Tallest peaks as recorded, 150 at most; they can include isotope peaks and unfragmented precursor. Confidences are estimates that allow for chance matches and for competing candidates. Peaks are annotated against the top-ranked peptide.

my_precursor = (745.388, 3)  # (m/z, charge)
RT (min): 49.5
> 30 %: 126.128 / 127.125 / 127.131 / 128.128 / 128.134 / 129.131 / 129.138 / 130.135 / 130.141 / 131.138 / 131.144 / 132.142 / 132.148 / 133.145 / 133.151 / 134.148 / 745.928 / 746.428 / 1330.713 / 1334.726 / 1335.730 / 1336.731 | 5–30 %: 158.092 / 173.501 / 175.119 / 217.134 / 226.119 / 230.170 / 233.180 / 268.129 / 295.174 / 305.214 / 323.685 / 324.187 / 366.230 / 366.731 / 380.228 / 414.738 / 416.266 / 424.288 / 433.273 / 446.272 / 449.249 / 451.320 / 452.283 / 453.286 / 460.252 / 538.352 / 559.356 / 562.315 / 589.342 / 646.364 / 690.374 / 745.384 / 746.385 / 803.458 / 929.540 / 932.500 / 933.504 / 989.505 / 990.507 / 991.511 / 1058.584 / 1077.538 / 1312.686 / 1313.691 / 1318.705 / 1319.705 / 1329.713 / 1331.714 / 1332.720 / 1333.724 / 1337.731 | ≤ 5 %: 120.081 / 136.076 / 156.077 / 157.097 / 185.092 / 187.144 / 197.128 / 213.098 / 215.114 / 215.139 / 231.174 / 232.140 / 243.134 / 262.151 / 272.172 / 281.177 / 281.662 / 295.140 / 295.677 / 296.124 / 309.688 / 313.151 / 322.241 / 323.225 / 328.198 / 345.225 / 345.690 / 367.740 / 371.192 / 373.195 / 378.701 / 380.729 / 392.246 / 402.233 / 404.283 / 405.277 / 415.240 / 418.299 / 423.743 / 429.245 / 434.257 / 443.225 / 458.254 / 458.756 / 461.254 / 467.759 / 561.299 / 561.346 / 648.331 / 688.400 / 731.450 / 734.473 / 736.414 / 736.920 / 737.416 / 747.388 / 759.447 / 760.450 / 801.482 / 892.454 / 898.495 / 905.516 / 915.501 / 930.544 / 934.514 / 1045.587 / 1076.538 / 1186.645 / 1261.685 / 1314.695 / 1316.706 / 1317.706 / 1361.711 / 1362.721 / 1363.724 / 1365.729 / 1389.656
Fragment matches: y1 +R (175.119) | y2 +S (262.151) | y4 +PT (460.252) | y5 +T (561.299) | y6 +S (648.331) | y7^2 +P (373.195) | y8 +F (892.454) | y9 +P (989.505) | y10 +S (1076.538) | b1 +[+304.2071]-F (452.283) | b2 +H (589.342) | b2^2 (295.174) | b3 +G (646.364) | b3^2 (323.685) | b4 +L (759.447) | b4^2 (380.228) | b5^2 +S (423.743) | y1-NH3 (158.092) | y4-NH3 (443.225) | b5-H2O^2 (414.738) | b6-H2O (915.501) | b6-H2O^2 (458.254) | a1 (424.288) | a2 (561.346) | a4 (731.450) | precursor^3 (745.384) | internal-SPQ-H2O (295.140) | internal-SPQ (313.151) | immonium F (120.081) | cleaved tag (305.214) | tag reporter (126.128) | tag reporter (127.125) | tag reporter (127.131) | tag reporter (128.128) | tag reporter (128.134) | tag reporter (129.131) | tag reporter (129.138) | tag reporter (130.135) | tag reporter (130.141) | tag reporter (131.138) | tag reporter (131.144) | tag reporter (132.142) | tag reporter (132.148) | tag reporter (133.145) | tag reporter (133.151) | tag reporter (134.148) | b2^2 iso1 (295.677) | b3^2 iso1 (324.187) | b4^2 iso1 (380.729) | b5-H2O^2 iso1 (415.240) | b1 iso1 (453.286) | b6-H2O^2 iso1 (458.756) | y4 iso1 (461.254) | b4 iso1 (760.450)
Candidates:
- [+304.2071]-FHGLSSPQSPFPSTPTSR	99%
Chemical formula: C94[13C]7H153N25[15N]2O30
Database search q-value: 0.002
Precursor neutral mass: 2233.142 Da
Another precursor seems to contribute: [+304.2071]-QEQLELTLGR (2+, m/z 745.93): y2 (232.140) | y3 (345.225) | y4 (446.272) | y5 (559.356) | b2 (562.315) | y6 (688.400) | b3 (690.374) | y7 (801.482) | b4 (803.458) | y8 (929.540) | b5 (932.500) | b6 (1045.587) | y9 (1058.584)

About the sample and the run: Organism(s): Rattus norvegicus. Sample details: material: whole brain. enzyme=trypsin. Run on Orbitrap Fusion, fragmented with HCD.